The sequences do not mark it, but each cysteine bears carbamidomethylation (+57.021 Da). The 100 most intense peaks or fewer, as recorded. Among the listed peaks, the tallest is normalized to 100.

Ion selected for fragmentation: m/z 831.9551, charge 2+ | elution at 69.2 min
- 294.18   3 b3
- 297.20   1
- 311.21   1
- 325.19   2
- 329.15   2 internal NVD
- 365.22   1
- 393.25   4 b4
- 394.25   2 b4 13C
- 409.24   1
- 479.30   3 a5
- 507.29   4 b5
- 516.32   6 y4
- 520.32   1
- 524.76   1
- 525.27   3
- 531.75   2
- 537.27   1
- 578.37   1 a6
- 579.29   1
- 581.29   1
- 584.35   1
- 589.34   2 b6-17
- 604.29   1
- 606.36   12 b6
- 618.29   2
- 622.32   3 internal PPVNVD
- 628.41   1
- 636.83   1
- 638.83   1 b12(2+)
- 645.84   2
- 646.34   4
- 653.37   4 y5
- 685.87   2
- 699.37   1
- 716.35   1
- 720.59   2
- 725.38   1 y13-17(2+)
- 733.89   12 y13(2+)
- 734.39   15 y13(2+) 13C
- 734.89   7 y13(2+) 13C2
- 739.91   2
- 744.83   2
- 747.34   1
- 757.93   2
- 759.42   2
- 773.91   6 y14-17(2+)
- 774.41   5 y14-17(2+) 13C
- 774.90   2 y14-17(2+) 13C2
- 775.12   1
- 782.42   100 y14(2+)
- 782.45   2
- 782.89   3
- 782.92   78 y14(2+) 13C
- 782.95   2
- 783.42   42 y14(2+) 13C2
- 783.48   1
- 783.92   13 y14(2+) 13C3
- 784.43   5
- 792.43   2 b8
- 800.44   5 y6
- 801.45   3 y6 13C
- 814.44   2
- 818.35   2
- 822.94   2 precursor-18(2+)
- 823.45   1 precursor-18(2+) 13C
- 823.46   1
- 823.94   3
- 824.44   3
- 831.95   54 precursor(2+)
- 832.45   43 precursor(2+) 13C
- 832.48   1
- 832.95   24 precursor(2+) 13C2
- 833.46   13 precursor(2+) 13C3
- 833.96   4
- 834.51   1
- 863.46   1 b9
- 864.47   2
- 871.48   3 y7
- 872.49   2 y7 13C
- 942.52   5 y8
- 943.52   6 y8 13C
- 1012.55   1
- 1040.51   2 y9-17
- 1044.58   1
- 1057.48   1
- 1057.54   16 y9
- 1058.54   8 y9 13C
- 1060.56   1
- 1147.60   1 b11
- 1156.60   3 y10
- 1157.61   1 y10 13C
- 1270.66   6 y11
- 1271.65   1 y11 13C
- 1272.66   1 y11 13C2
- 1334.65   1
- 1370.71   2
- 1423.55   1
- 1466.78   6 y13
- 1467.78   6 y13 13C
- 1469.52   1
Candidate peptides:
- VPPVNVDAAFHELVR - near certain, 99%
PTMs: none | Formula: C76H119N21O21 | Calculated mass: 1661.8889 Da | Matched intensity: 86% | Bonds covered: 12 of 14 | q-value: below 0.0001

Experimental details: Species of origin: Adineta vaga. Proteolytic enzyme: trypsin. Recorded on timsTOF Pro.